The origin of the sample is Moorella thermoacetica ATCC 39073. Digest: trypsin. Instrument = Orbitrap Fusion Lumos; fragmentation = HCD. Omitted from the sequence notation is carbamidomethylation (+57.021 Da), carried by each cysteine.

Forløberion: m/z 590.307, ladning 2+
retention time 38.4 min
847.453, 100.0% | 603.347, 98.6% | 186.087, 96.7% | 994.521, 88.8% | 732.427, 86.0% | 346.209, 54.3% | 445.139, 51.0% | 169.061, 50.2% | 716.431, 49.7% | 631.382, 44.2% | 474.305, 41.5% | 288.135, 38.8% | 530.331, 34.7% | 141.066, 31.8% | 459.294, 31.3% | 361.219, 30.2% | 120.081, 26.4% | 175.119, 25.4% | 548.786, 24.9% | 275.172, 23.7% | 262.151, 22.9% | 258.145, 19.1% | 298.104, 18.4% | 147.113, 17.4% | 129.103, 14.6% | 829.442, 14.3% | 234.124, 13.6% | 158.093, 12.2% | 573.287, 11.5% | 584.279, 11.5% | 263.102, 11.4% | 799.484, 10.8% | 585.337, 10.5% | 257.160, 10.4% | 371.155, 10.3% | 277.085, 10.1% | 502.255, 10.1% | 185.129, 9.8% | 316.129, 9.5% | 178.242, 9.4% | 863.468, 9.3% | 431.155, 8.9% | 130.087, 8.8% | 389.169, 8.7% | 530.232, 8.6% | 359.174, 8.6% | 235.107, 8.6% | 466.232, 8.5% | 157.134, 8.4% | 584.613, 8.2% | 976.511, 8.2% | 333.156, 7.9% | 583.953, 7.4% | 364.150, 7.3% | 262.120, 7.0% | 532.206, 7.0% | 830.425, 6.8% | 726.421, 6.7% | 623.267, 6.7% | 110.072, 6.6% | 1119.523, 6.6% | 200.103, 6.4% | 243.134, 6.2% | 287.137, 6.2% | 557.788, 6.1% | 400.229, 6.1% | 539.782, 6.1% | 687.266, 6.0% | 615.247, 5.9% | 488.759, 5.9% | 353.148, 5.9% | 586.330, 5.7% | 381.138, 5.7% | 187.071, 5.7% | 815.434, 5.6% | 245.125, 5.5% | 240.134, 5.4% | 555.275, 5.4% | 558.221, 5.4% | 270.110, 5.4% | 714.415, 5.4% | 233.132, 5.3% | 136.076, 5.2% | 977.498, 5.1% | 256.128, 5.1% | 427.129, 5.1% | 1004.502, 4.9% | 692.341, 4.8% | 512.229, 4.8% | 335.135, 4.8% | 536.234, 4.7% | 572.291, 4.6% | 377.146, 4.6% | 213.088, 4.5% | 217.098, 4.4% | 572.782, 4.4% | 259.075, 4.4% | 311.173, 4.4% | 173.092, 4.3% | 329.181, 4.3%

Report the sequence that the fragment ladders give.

Precursor record: m/z 590.307 | charge 2+ | neutral mass 1178.599 Da.

y ions in order from the C-terminus, measured from water plus a proton (19.018):
y1 147.113: +128.095 = K
y2 275.172: +128.059 = Q
y3 346.209: +71.037 = A
y4 459.294: +113.085 = L/I
y5 530.331: +71.037 = A
y6 631.382: +101.051 = T
y7 732.427: +101.045 = T
y8 847.453: +115.026 = D
y9 994.521: +147.068 = F
From the final y ion to the full peptide (MH+): 185.09 = maybe A + N, or G + Q; order not shown

The b ions, taken from the N-terminus, build up from a proton (1.007):
b2 186.087: +185.080 = maybe A + N, or G + Q; order not shown
b3 333.156: +147.069 = F

These singly charged ions give only part of the sequence: [gap 185.080]FDTTALAQK. Any L could be I.

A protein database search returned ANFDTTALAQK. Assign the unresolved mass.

185.080: AN, 185.080 by calculation
The whole peptide comes to 1178.593 Da, against 1178.599 measured.

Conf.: very high
Ion assignments: 120.08 = imm(F), 129.10 = y1-H2O+, 130.09 = y1-NH3+, 147.11 = y1+, 157.13 = int(AL-CO), 158.09 = a2+, 169.06 = b2-NH3+, 173.09 = int(TA), 185.13 = int(AL), 186.09 = b2+, 200.10 = int(AQ), 234.12 = int(NF-CO), 235.11 = int(FD-CO), 257.16 = y2-H2O+, 258.15 = y2-NH3+, 262.12 = int(NF), 263.10 = int(FD), 275.17 = y2+, 316.13 = b3-NH3+, 329.18 = y3-NH3+, 333.16 = b3+, 346.21 = y3+, 364.15 = int(FDT), 377.15 = int(NFD), 389.17 = int(DTTA), 431.16 = b4-NH3+, 459.29 = y4+, 488.76 = y9-H2O++, 530.33 = y5+, 532.21 = b5-NH3+, 631.38 = y6+, 714.42 = y7-H2O+, 732.43 = y7+, 829.44 = y8-H2O+, 830.43 = y8-NH3+, 847.45 = y8+, 976.51 = y9-H2O+, 977.50 = y9-NH3+, 994.52 = y9+